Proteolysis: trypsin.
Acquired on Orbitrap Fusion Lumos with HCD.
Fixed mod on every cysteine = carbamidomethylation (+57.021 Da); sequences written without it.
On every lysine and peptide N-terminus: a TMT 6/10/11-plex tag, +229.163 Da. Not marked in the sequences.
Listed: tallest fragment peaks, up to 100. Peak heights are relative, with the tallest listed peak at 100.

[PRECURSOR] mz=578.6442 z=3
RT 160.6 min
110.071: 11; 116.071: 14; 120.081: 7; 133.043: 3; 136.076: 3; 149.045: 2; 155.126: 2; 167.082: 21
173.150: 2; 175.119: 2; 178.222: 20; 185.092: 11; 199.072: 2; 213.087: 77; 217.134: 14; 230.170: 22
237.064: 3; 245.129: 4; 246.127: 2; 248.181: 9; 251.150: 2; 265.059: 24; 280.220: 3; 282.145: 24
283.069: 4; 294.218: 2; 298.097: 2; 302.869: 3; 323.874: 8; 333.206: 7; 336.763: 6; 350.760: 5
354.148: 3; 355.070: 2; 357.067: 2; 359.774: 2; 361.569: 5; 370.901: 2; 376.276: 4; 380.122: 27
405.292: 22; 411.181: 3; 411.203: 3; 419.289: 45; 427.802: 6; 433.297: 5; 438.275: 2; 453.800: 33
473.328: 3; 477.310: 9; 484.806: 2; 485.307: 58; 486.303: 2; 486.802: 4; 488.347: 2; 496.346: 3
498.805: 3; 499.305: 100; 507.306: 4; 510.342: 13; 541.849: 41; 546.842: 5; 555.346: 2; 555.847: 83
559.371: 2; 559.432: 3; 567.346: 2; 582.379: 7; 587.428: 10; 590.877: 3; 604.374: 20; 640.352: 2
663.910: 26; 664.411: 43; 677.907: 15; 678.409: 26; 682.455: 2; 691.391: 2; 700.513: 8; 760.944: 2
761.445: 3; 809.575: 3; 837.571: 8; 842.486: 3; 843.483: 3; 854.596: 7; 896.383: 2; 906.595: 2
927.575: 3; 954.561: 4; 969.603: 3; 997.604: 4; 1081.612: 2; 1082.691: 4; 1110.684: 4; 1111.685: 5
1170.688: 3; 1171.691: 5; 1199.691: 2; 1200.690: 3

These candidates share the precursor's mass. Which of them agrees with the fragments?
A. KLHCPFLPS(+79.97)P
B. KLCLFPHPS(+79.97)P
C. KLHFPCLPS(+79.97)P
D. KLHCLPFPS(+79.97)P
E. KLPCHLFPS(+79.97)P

KLHCLPFPS(+79.97)P, labeled D.

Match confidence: secure, 99%
Fragment assignments: 110.071: Imm-H, 116.071: y1+, 120.081: Imm-F, 133.043: Imm-C(cam), 185.092: y2-H3PO4+, 217.134: int. PF-CO, 230.170: whole tag, 245.129: int. PF, 251.150: int. LH, 265.059: y2-H2O+, 282.145: y3-H3PO4+, 283.069: y2+, 294.218: b1++, 298.097: int. HC, 350.760: b2++, 380.122: y3+, 411.181: int. LHC, 419.289: b3++, 499.305: b4++, 546.842: b5-H2O++, 555.847: b5++, 559.432: a1+, 587.428: b1+, 604.374: b6++, 677.907: b7++, 700.513: b2+, 760.944: b9-H3PO4++, 761.445: b9-H3PO4++ isotope, 809.575: a3+, 837.571: b3+, 969.603: a4+, 997.604: b4+, 1082.691: a5+, 1110.684: b5+, 1111.685: b5+ isotope